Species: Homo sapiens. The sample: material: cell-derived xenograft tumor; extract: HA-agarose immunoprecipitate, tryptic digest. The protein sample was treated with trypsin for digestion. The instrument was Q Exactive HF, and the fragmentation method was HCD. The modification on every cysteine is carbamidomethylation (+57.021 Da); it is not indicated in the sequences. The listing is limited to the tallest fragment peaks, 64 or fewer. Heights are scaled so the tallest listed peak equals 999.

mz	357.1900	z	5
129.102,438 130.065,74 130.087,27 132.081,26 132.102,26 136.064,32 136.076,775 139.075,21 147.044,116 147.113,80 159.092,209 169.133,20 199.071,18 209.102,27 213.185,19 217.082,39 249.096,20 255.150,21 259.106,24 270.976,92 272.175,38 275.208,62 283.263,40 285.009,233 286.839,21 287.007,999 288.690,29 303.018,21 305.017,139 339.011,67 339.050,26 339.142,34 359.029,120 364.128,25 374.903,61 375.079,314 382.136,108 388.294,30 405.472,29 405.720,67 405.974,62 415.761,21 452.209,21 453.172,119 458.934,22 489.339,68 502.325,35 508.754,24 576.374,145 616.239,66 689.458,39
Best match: YDEHAYKWLSTLKK (confidence 0.99)
Mods: none; Chemical formula: C84H124N20O23; Calculated mass: 1780.9148 Da; Error: -0.7 ppm; Share of listed intensity explained: 44%; Bonds covered: 9 of 13; Protein: Gamma-butyrobetaine dioxygenase (BBOX1, O75936); Taxon: Homo sapiens
Annotated peaks:
129.102,438(y1-H2O) 130.065,74(?) 130.087,27(y1-NH3) 132.081,26(?) 132.102,26(?) 136.064,32(?) 136.076,775(imm Y) 139.075,21(?) 147.044,116(?) 147.113,80(y1) 159.092,209(imm W) 169.133,20(?) 199.071,18(?) 209.102,27(?) 213.185,19(?) 217.082,39(?) 249.096,20(?) 255.150,21(?) 259.106,24(?) 270.976,92(?) 272.175,38(?) 275.208,62(y2) 283.263,40(?) 285.009,233(?) 286.839,21(?) 287.007,999(?) 288.690,29(y5(2+)) 303.018,21(?) 305.017,139(?) 339.011,67(?) 339.050,26(?) 339.142,34(?) 359.029,120(?) 364.128,25(internal-DEH-H2O) 374.903,61(?) 375.079,314(?) 382.136,108(internal-DEH) 388.294,30(y3) 405.472,29(?) 405.720,67(?) 405.974,62(?) 415.761,21(?) 452.209,21(?) 453.172,119(internal-DEHA) 458.934,22(y11(3+)) 489.339,68(y4) 502.325,35(y8(2+)) 508.754,24(?) 576.374,145(y5) 616.239,66(b5) 689.458,39(y6)